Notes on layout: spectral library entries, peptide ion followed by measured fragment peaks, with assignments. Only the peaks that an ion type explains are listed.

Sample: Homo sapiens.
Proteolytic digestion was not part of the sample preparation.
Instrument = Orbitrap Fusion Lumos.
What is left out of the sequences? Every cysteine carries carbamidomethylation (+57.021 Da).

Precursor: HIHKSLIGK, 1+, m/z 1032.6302
(110.0713,25) [imm. H]
(129.1021,15) [y1-H2O]
(204.1335,5) [y2]
(223.1551,11) [a2]
(251.1498,27) [b2]
(266.1606,100) [HK internal]
(314.2069,3) [SLI internal]
(317.2164,7) [y3]
(353.1928,9) [HKS internal]
(379.2449,7) [IHK internal]
(388.2083,25) [b3]
(430.3013,5) [y4]
(442.3006,7) [KSLI internal]
(466.2759,22) [IHKS internal]
(499.3224,6) [y5-H2O]
(516.3027,40) [b4]
(517.3334,27) [y5]
(585.3253,8) [b5-H2O]
(603.3356,25) [b5]
(627.4184,5) [y6-H2O]
(645.4286,40) [y6]
(688.4251,23) [a6]
(698.4090,42) [b6-H2O]
(716.4189,58) [b6]
(764.4759,15) [y7-H2O]
(782.4871,100) [y7]
(801.5082,21) [a7]
(811.4931,9) [b7-H2O]
(829.5037,83) [b7]
(868.5146,3) [b8-H2O]
(886.5244,18) [b8]
(895.5713,11) [y8]
(1014.6182,24) [prec-H2O]
ID confidence: 99%

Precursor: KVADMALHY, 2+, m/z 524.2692
(101.1073,2) [a1]
(110.0713,18) [imm. H]
(136.0757,2) [imm. Y]
(210.1601,2) [b2-H2O]
(211.1441,2) [b2-NH3]
(223.1553,2) [LH-CO internal]
(228.1702,4) [b2]
(251.1497,4) [LH internal]
(301.1281,2) [y2-H2O]
(318.1112,1) [ADM internal]
(319.1393,29) [y2]
(389.1479,2) [ADMA internal]
(414.2349,2) [b4]
(432.2236,5) [y3]
(515.2599,2) [prec-H2O++]
(599.2856,2) [b6-NH3]
(616.3119,4) [b6]
(634.3012,8) [y5]
(701.4014,4) [a7]
(712.3715,2) [b7-NH3]
(729.3956,29) [b7]
(749.3276,8) [y6]
(802.3574,2) [y7-H2O]
(820.3647,55) [y7]
(838.4584,4) [a8]
(849.4294,2) [b8-NH3]
(866.4542,22) [b8]
(919.4338,31) [y8]
(1047.5260,100) [prec]
ID confidence: 99%

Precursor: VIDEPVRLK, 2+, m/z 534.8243
(129.1021,9) [y1-H2O]
(147.1123,5) [y1]
(185.1646,36) [a2]
(213.1594,12) [b2]
(328.1864,8) [b3]
(342.1298,2) [DEP internal]
(362.2290,3) [y6-H2O++]
(428.7475,6) [y7++]
(612.4177,45) [y5]
(741.4604,22) [y6]
(856.4879,100) [y7]
(969.5687,30) [y8]
ID confidence: 98%

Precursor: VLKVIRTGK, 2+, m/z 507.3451
(129.1022,9) [y1-H2O]
(185.1646,7) [a2]
(213.1596,2) [b2]
(440.3224,2) [b4]
(461.2811,1) [y4]
(574.3661,8) [y5]
(673.4348,17) [y6]
(784.5010,3) [y7-NH3]
(801.5297,42) [y7]
(914.6096,13) [y8]
(1013.6800,100) [prec]
ID confidence: 99%